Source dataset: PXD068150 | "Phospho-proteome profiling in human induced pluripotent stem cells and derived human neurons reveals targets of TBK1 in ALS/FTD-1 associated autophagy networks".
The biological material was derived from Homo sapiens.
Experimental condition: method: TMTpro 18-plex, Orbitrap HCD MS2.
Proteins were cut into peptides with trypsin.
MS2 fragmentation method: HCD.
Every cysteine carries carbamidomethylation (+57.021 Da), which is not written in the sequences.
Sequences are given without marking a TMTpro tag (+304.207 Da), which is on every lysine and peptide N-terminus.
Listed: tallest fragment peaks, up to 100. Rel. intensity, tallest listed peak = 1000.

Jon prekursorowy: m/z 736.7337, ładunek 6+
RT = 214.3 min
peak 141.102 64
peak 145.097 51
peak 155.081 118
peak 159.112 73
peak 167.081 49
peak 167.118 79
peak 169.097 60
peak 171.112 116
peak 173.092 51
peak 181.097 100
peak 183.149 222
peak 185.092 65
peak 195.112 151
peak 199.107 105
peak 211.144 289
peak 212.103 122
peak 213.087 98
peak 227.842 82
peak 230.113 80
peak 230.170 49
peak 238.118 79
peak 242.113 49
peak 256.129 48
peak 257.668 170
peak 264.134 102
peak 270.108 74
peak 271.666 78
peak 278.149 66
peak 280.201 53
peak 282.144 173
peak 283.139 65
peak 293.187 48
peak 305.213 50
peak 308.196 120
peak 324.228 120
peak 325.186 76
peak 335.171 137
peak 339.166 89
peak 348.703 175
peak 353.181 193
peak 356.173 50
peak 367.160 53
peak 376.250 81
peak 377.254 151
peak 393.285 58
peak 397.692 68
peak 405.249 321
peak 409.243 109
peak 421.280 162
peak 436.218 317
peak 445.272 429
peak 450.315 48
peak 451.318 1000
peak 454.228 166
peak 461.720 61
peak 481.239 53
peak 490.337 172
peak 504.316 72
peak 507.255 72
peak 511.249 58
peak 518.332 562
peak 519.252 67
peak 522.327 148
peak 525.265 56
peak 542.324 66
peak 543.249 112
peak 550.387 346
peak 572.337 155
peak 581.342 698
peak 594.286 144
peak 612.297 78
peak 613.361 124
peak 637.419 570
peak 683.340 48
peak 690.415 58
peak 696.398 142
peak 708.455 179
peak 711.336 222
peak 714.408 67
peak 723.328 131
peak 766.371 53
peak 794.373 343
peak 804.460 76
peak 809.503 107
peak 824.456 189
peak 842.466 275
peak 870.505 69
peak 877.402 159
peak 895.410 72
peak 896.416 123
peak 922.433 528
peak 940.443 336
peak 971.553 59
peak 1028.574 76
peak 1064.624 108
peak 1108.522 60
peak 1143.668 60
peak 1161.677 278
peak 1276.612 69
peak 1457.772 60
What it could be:
1) AS(+79.97)PATQPPPLLPPSATGPDATVGGPAPTPLLPPSATASVK [90%]
Molecular formula: C184[13C]14H323N44[15N]4O62P
Calculated monoisotopic mass: 4414.3686 Da
Error: -2.3 ppm
Matched intensity: 73%
From protein: KH domain-containing, RNA-binding, signal transduction-associated protein 1 (KHDRBS1, Q07666)
Species: Homo sapiens
Identified fragments:
y1 +K	451.32
y2 +V	550.39
y3 +S	637.42
y4 +A	708.46
y5 +T	809.50
y8 +PSA	1064.62
y9 +P	1161.68
y9^2+	581.34
b1 +A	376.25
b2 +S(+79.97)	543.25
b4 +PA	711.34
b6 +TQ	940.44
b11	1457.77
y9-H2O	1143.67
y9-H2O^2+	572.34
b2-H3PO4	445.27
b3-H3PO4	542.32
b4-H3PO4	613.36
b5-H3PO4	714.41
b5-H2O	794.37
b6-H3PO4	842.47
b6-H2O	922.43
a4	683.34
internal PA-CO	141.10
internal AT-CO	145.10
internal GP	155.08
internal PS-H2O	167.08
internal PP-CO	167.12
internal PA	169.10
internal PT-CO	171.11
internal AT	173.09
internal PT-H2O	181.10
internal PL-CO	183.15
internal PS	185.09
internal PP	195.11
internal PT	199.11
internal PL	211.14
internal GGP	212.10
internal PD	213.09
internal TQ	230.11
internal PSA-H2O	238.12
internal PSA	256.13
internal PPS-H2O	264.13
internal GPD	270.11
internal PPS	282.14
internal GGPA	283.14
internal PPL	308.20
internal PLL	324.23
internal PPSA	353.18
internal PPPL	405.25
internal PTPL	409.24
internal PPLL	421.28
internal PPSAT	454.23
internal PPSATG	511.25
internal PPPLL	518.33
internal PTPLL	522.33
internal PPSATA	525.27
cleaved tag	305.21